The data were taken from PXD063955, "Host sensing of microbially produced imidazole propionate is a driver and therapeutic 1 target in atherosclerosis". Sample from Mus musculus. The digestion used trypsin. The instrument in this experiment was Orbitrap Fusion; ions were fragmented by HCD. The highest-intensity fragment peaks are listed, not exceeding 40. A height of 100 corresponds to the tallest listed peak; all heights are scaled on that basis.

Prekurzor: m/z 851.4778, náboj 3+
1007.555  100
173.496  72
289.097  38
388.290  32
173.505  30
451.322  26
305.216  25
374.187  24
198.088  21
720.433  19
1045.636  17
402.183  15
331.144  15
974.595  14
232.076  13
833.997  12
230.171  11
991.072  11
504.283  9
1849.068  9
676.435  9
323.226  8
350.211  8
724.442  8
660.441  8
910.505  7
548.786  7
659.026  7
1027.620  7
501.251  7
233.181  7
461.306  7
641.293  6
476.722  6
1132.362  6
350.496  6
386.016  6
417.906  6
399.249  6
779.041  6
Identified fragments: 451.32 [y1 +K[TMTpro]]; 724.44 [y3 +C[Carbamidomethyl]L]; 910.51 [y5 +GE]; 1007.56 [y6 +P]; 504.28 [y6 2+]; 720.43 [y7 2+ +K[TMTpro]]; 834.00 [y9 2+ +NL]; 991.07 [y12 2+ +SNL]; 232.08 [b2 +AC[Carbamidomethyl]]; 289.10 [b3 +G]; 402.18 [b4 +L]; 501.25 [b5 +V]; 374.19 [a4]; 331.14 [internal C[Carbamidomethyl]GL]; 660.44 [internal NLK[TMTpro]]; 305.22 [tag ion]
Shortlist:
  AC[Carbamidomethyl]GLVASNLNLK[TMTpro]PGEC[Carbamidomethyl]LK[TMTpro] (0.99)
Mods: carbamidomethylation on C2, a TMTpro tag on K12, carbamidomethylation on C16 and a TMTpro tag on K18
Monoisotopic mass: 2551.4111 Da
Share of listed intensity explained: 52%
Cleavages seen: 11 of 17
Source protein: Galectin-1 (Lgals1, P16045)
Protein positions: 2-19
Stretches of unproven order: A1-C2, S7-L9, N10-L11, G14-E15, C16-L17